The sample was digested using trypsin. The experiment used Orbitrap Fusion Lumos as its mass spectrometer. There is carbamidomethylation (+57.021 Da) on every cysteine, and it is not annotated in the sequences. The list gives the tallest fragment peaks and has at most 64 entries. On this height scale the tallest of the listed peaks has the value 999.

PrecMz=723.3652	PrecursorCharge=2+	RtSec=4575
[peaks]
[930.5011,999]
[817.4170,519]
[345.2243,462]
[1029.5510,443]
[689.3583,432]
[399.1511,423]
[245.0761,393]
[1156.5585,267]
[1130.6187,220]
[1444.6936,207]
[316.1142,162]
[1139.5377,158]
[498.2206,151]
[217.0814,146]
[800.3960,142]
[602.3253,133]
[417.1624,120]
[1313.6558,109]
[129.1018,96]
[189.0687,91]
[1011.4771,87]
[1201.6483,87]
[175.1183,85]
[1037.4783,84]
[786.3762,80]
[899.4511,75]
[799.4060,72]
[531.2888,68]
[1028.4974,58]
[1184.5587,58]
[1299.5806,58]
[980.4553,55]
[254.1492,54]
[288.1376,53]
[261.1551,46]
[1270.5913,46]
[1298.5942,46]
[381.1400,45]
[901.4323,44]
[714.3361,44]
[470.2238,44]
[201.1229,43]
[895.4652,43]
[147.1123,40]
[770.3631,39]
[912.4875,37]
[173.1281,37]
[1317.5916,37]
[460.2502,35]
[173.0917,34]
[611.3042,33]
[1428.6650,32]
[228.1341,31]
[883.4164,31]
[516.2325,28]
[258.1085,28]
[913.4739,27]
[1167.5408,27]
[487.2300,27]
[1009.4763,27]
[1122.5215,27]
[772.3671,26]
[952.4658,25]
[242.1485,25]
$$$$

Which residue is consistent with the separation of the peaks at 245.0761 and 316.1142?
Between the peaks lies a gap of 71.0381, matching alanine (A), for which the residue mass is 71.0371.

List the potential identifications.
DEATVLQSAADGIR
Assignment confidence: almost certain

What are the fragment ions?
175.1183 = y1 +R, 345.2243 = y3 +GI, 460.2502 = y4 +D, 531.2888 = y5 +A, 602.3253 = y6 +A, 689.3583 = y7 +S, 817.4170 = y8 +Q, 930.5011 = y9 +L, 1130.6187 = y11 +TV, 1201.6483 = y12 +A, 245.0761 = b2 +DE, 316.1142 = b3 +A, 417.1624 = b4 +T, 516.2325 = b5 +V, 799.4060 = y8-H2O, 800.3960 = y8-NH3, 912.4875 = y9-H2O, 913.4739 = y9-NH3, 399.1511 = b4-H2O, 498.2206 = b5-H2O, 611.3042 = b6-H2O, 217.0814 = a2, 173.0917 = internal AT, 173.1281 = internal TV-CO, 201.1229 = internal TV, 242.1485 = internal LQ, 258.1085 = internal AAD

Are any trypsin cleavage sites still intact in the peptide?
No, none.